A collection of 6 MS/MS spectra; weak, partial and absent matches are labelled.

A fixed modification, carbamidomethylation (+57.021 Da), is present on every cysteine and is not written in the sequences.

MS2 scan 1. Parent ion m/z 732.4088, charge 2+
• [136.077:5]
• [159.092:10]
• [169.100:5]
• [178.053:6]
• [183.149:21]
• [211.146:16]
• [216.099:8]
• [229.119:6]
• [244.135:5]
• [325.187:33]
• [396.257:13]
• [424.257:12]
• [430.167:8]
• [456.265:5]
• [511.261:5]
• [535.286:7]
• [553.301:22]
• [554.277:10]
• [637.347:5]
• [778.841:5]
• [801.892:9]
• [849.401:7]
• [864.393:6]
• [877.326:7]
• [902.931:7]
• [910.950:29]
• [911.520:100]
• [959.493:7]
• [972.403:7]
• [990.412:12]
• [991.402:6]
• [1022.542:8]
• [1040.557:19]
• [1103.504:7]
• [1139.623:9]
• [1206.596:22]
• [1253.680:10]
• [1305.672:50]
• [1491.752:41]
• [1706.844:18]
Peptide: PLNVEPPLTDLQK
Confidence: 0.85
Not ruled out: another sequence or form 0.15
Precursor mass error: -0.1 ppm
Residues whose order the peaks leave open: P1-L2, P6-K13
Ion assignments:
• [136.077:5] = n/a
• [159.092:10] = n/a
• [169.100:5] = n/a
• [178.053:6] = n/a
• [183.149:21] = a2
• [211.146:16] = b2
• [216.099:8] = n/a
• [229.119:6] = VE internal
• [244.135:5] = n/a
• [325.187:33] = b3
• [396.257:13] = n/a
• [424.257:12] = b4
• [430.167:8] = n/a
• [456.265:5] = y8^2+
• [511.261:5] = n/a
• [535.286:7] = b5-H2O
• [553.301:22] = b5
• [554.277:10] = n/a
• [637.347:5] = n/a
• [778.841:5] = n/a
• [801.892:9] = n/a
• [849.401:7] = n/a
• [864.393:6] = n/a
• [877.326:7] = n/a
• [902.931:7] = n/a
• [910.950:29] = n/a
• [911.520:100] = y8
• [959.493:7] = n/a
• [972.403:7] = n/a
• [990.412:12] = n/a
• [991.402:6] = n/a
• [1022.542:8] = y9-H2O
• [1040.557:19] = y9
• [1103.504:7] = n/a
• [1139.623:9] = y10
• [1206.596:22] = n/a
• [1253.680:10] = y11
• [1305.672:50] = n/a
• [1491.752:41] = n/a
• [1706.844:18] = n/a

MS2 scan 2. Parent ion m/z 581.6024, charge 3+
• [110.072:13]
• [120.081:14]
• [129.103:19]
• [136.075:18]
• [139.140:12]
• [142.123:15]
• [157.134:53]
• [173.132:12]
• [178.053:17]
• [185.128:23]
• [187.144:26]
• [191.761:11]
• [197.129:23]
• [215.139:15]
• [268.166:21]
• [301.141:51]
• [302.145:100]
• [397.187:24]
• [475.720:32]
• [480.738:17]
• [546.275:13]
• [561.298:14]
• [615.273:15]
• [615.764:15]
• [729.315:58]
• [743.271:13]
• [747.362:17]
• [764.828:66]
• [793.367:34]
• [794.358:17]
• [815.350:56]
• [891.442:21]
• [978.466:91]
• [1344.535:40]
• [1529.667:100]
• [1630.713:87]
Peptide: LTALDYHNPAGFNCK with a sodium ion in place of a proton (+21.982 Da) (unlocalised)
Confidence: 0.40
Not ruled out: another sequence or form 0.60
Ion assignments:
• [110.072:13] = H immonium
• [120.081:14] = F immonium
• [129.103:19] = y1-H2O
• [136.075:18] = Y immonium
• [139.140:12] = n/a
• [142.123:15] = n/a
• [157.134:53] = n/a
• [173.132:12] = n/a
• [178.053:17] = n/a
• [185.128:23] = n/a
• [187.144:26] = a2
• [191.761:11] = n/a
• [197.129:23] = b2-H2O
• [215.139:15] = b2
• [268.166:21] = b3-H2O
• [301.141:51] = n/a
• [302.145:100] = n/a
• [397.187:24] = y7^2+
• [475.720:32] = b8^2+
• [480.738:17] = n/a
• [546.275:13] = n/a
• [561.298:14] = n/a
• [615.273:15] = n/a
• [615.764:15] = n/a
• [729.315:58] = y12^2+
• [743.271:13] = n/a
• [747.362:17] = n/a
• [764.828:66] = y13^2+
• [793.367:34] = y7
• [794.358:17] = n/a
• [815.350:56] = y14^2+
• [891.442:21] = n/a
• [978.466:91] = n/a
• [1344.535:40] = y11
• [1529.667:100] = n/a
• [1630.713:87] = n/a

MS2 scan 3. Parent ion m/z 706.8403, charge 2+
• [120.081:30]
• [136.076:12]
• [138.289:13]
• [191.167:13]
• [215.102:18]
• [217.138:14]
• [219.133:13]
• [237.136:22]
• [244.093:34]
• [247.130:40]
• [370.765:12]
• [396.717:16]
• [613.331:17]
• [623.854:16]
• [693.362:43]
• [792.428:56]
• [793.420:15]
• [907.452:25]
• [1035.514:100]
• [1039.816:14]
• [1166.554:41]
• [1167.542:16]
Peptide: HVVLDEVDQMLD
Confidence: 0.99
Precursor mass error: +0.5 ppm
Residues whose order the peaks leave open: H1-V2, V3-E6, L11-D12
Ion assignments:
• [120.081:30] = n/a
• [136.076:12] = n/a
• [138.289:13] = n/a
• [191.167:13] = n/a
• [215.102:18] = VD internal
• [217.138:14] = n/a
• [219.133:13] = n/a
• [237.136:22] = b2
• [244.093:34] = DQ internal
• [247.130:40] = y2
• [370.765:12] = n/a
• [396.717:16] = b7^2+
• [613.331:17] = n/a
• [623.854:16] = n/a
• [693.362:43] = b6
• [792.428:56] = b7
• [793.420:15] = n/a
• [907.452:25] = b8
• [1035.514:100] = b9
• [1039.816:14] = n/a
• [1166.554:41] = b10
• [1167.542:16] = n/a

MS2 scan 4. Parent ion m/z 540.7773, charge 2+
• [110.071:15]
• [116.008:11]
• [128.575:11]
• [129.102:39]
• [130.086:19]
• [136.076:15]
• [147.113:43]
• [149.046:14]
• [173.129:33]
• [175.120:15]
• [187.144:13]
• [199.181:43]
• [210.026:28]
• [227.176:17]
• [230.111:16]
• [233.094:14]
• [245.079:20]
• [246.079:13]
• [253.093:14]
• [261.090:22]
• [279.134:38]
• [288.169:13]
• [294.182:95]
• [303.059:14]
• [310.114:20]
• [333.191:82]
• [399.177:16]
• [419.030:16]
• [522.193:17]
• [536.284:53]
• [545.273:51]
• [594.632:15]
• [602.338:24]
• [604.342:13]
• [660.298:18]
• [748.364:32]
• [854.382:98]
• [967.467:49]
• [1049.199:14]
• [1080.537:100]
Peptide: LLGHDPDWK
Confidence: 0.99
Precursor mass error: +0.0 ppm
Residues whose order the peaks leave open: P6-D7
Ion assignments:
• [110.071:15] = H immonium
• [116.008:11] = n/a
• [128.575:11] = n/a
• [129.102:39] = y1-H2O
• [130.086:19] = y1-NH3
• [136.076:15] = n/a
• [147.113:43] = y1
• [149.046:14] = n/a
• [173.129:33] = n/a
• [175.120:15] = n/a
• [187.144:13] = n/a
• [199.181:43] = a2
• [210.026:28] = n/a
• [227.176:17] = b2
• [230.111:16] = n/a
• [233.094:14] = n/a
• [245.079:20] = n/a
• [246.079:13] = n/a
• [253.093:14] = HD internal
• [261.090:22] = n/a
• [279.134:38] = n/a
• [288.169:13] = n/a
• [294.182:95] = n/a
• [303.059:14] = n/a
• [310.114:20] = GHD internal
• [333.191:82] = y2
• [399.177:16] = y6^2+
• [419.030:16] = n/a
• [522.193:17] = n/a
• [536.284:53] = b5
• [545.273:51] = y4
• [594.632:15] = n/a
• [602.338:24] = n/a
• [604.342:13] = n/a
• [660.298:18] = y5
• [748.364:32] = b7
• [854.382:98] = y7
• [967.467:49] = y8
• [1049.199:14] = n/a
• [1080.537:100] = n/a

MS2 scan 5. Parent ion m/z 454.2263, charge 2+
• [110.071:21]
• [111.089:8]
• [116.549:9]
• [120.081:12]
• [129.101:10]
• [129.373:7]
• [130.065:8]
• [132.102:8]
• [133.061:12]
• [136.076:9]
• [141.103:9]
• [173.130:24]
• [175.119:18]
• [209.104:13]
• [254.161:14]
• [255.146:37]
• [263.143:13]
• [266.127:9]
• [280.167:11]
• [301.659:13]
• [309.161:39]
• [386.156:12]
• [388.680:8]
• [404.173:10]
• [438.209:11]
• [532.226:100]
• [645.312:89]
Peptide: HEHQLML
Confidence: 0.90
Precursor mass error: -0.1 ppm
Residues whose order the peaks leave open: H1-H3
Ion assignments:
• [110.071:21] = H immonium
• [111.089:8] = n/a
• [116.549:9] = n/a
• [120.081:12] = n/a
• [129.101:10] = n/a
• [129.373:7] = n/a
• [130.065:8] = n/a
• [132.102:8] = y1
• [133.061:12] = n/a
• [136.076:9] = n/a
• [141.103:9] = n/a
• [173.130:24] = n/a
• [175.119:18] = n/a
• [209.104:13] = n/a
• [254.161:14] = n/a
• [255.146:37] = n/a
• [263.143:13] = y2
• [266.127:9] = HQ internal
• [280.167:11] = n/a
• [301.659:13] = n/a
• [309.161:39] = n/a
• [386.156:12] = b3-H2O
• [388.680:8] = b6^2+
• [404.173:10] = b3
• [438.209:11] = n/a
• [532.226:100] = b4
• [645.312:89] = b5

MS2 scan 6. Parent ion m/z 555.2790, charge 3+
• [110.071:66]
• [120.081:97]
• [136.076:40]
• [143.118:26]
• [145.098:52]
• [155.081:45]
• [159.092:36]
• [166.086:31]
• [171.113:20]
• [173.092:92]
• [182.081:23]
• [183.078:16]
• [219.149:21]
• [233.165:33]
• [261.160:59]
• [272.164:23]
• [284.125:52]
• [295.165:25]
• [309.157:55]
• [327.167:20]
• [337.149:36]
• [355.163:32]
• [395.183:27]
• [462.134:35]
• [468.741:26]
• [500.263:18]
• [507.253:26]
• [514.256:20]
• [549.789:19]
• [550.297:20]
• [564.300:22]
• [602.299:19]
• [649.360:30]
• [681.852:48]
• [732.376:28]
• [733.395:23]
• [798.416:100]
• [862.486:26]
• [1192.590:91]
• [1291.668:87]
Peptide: EATAVAWHPVHEGLF
Confidence: 0.99
Precursor mass error: -0.2 ppm
Residues whose order the peaks leave open: E1-A2, A6-H8, P9-V10, H11-L14
Ion assignments:
• [110.071:66] = H immonium
• [120.081:97] = F immonium
• [136.076:40] = n/a
• [143.118:26] = AV-CO internal
• [145.098:52] = n/a
• [155.081:45] = n/a
• [159.092:36] = W immonium
• [166.086:31] = y1
• [171.113:20] = AV internal
• [173.092:92] = a2
• [182.081:23] = n/a
• [183.078:16] = b2-H2O
• [219.149:21] = n/a
• [233.165:33] = n/a
• [261.160:59] = y2-H2O
• [272.164:23] = n/a
• [284.125:52] = b3-H2O
• [295.165:25] = n/a
• [309.157:55] = n/a
• [327.167:20] = n/a
• [337.149:36] = n/a
• [355.163:32] = b4-H2O
• [395.183:27] = AWH internal
• [462.134:35] = n/a
• [468.741:26] = n/a
• [500.263:18] = n/a
• [507.253:26] = n/a
• [514.256:20] = n/a
• [549.789:19] = n/a
• [550.297:20] = n/a
• [564.300:22] = n/a
• [602.299:19] = y5
• [649.360:30] = n/a
• [681.852:48] = y12^2+
• [732.376:28] = y13^2+
• [733.395:23] = n/a
• [798.416:100] = y7
• [862.486:26] = n/a
• [1192.590:91] = y10
• [1291.668:87] = y11

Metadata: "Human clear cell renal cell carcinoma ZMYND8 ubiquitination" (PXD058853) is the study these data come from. The sample material stems from Homo sapiens. The peptides come from proteins digested with trypsin. Analysis was carried out on LTQ Orbitrap Elite. Charge deconvolution was applied to those fragments whose charge was readable.